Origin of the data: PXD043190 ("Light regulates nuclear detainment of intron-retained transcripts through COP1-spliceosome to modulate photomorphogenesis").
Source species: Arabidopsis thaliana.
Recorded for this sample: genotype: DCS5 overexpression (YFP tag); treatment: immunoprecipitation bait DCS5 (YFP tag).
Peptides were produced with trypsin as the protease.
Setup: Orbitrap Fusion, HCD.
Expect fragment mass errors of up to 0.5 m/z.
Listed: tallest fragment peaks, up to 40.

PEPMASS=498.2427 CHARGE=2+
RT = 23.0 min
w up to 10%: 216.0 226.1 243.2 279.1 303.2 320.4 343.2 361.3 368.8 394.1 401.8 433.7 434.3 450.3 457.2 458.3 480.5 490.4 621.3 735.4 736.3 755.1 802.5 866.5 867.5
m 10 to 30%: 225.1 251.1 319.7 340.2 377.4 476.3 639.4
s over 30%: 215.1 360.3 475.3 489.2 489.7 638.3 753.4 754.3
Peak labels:
y2	303.2
y3	360.3
y4	475.3
y5	638.3
y5++	319.7
y6	753.4
y6++	377.4
y7	866.5
y7++	433.7
b2	243.2
y3-NH3	343.2
y4-H2O	457.2
y4-NH3	458.3
y5-NH3	621.3
y6-H2O	735.4
y6-NH3	736.3
b2-H2O	225.1
b3-H2O	340.2
a2	215.1
prec-H2O++	489.2
y3 isotope	361.3
y4 isotope	476.3
y5 isotope	639.4
y6 isotope	754.3
y7 isotope	867.5
What it could be:
  ELDYDGKR, 0.99
Chemical formula: C42H66N12O16 | Monoisotopic mass: 994.4720 Da | Mass error: -1.1 ppm | Share of listed intensity explained: 83% | Cleavages seen: 6 of 7 | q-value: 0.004